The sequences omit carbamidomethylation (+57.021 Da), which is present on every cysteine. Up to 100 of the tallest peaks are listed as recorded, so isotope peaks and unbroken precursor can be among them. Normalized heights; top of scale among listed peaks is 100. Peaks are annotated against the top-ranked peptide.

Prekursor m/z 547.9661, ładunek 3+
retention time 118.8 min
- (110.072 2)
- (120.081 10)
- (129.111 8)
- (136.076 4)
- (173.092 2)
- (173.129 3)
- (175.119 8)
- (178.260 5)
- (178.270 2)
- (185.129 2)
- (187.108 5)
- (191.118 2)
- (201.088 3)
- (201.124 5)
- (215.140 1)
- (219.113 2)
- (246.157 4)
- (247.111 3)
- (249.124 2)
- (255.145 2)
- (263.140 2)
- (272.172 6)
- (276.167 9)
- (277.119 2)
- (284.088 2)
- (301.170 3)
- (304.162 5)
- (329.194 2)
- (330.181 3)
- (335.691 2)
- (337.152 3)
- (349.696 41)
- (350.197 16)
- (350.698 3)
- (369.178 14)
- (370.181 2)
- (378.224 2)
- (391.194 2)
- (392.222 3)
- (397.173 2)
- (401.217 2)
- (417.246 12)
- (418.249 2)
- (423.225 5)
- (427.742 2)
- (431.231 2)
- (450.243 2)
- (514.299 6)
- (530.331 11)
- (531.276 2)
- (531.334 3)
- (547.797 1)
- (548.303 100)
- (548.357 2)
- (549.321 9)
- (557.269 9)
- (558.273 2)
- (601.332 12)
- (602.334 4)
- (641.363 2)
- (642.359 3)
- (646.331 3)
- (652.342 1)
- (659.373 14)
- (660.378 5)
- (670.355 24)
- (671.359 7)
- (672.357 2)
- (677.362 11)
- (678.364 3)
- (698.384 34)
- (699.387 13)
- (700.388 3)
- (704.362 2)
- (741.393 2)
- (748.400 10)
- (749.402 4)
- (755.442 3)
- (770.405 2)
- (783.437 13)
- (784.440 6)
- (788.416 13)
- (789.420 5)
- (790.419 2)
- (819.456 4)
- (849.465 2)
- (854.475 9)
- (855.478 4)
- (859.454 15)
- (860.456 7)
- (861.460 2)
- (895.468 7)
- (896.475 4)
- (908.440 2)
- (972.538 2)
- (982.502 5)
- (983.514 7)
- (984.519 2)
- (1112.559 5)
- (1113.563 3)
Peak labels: 175.119 y1 +R | 304.162 y2 +E | 417.246 y3 +I | 530.331 y4 +I | 659.373 y5 +E | 788.416 y6 +E | 859.454 y7 +A | 972.538 y8 +L | 557.269 b5 | 670.355 b6 +I | 783.437 b7 +L | 392.222 b7 2+ | 854.475 b8 +A | 427.742 b8 2+ | 983.514 b9 +E | 1112.559 b10 +E | 641.363 y5-H2O | 770.405 y6-H2O | 652.342 b6-H2O | 642.359 a6 | 755.442 a7 | 418.249 y3 M+1 | 531.334 y4 M+1 | 558.273 b5 M+1 | 660.378 y5 M+1 | 671.359 b6 M+1 | 672.357 b6 M+2 | 784.440 b7 M+1 | 789.420 y6 M+1 | 790.419 y6 M+2 | 855.478 b8 M+1 | 860.456 y7 M+1 | 861.460 y7 M+2 | 984.519 b9 M+1 | 1113.563 b10 M+1
Call: SSRPEILAEEIIER
Assignment confidence: 0.99
Modifications: none
Molecular formula: C70H120N20O25
Calculated mass: 1640.8733 Da
Precursor mass error: +1.9 ppm
Intensity explained: 33%
Bond coverage: 9 of 13
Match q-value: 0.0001
Protein's organism: Rhizobium etli
Residues the ladder does not order: S1-E5

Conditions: Source organism: Rhizobium etli CFN 42. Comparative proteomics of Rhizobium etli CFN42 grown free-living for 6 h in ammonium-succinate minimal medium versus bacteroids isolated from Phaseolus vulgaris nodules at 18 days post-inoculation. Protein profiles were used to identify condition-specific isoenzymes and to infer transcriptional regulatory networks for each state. Sample details: strain: CFN42; material: free-living cells; setting: free-living culture; time: 6 h growth; medium: minimal medium with ammonium chloride and succinate. Digestion: trypsin. Spectra from LTQ, fragmentation method HCD.